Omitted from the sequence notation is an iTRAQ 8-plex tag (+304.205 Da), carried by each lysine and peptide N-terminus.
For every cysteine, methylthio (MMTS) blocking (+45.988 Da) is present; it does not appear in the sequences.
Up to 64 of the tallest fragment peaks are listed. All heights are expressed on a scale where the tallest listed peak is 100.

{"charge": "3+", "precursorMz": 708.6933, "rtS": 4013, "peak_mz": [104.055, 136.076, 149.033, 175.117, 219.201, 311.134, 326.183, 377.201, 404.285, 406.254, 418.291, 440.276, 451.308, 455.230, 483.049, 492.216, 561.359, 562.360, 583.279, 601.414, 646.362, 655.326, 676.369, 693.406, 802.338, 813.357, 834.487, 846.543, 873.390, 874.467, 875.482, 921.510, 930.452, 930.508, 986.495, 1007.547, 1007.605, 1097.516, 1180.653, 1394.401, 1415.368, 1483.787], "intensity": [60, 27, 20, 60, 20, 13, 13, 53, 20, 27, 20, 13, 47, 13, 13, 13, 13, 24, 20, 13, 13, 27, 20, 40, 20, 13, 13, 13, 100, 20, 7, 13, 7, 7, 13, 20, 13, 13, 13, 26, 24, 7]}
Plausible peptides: {"TVGMLSNMIAFYDMAR": "99%"}
Precursor mass error: +2.8 ppm
Share of listed intensity explained: 43%
Backbone bonds with an ion: 8 of 15
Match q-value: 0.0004
Protein match: V-type proton ATPase catalytic subunit A (ATP6V1A, P38606)
Location: 537-552
Species: Homo sapiens
Order not shown by the fragments: V2-G3, M4-N7, A10-Y12, M14-A15
Peak identities: 104.06: imm(M) | 136.08: imm(Y) | 175.12: y1 | 377.20: y3 | 406.25: b1 | 492.22: y4 | 562.36: b3 | 873.39: y7 | 875.48: b6-H2O | 986.50: y8 | 1007.55: b7

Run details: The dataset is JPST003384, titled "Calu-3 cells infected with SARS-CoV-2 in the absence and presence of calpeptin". The sample was taken from Homo sapiens. Digest: trypsin. The mass spectrometer was TripleTOF 5600.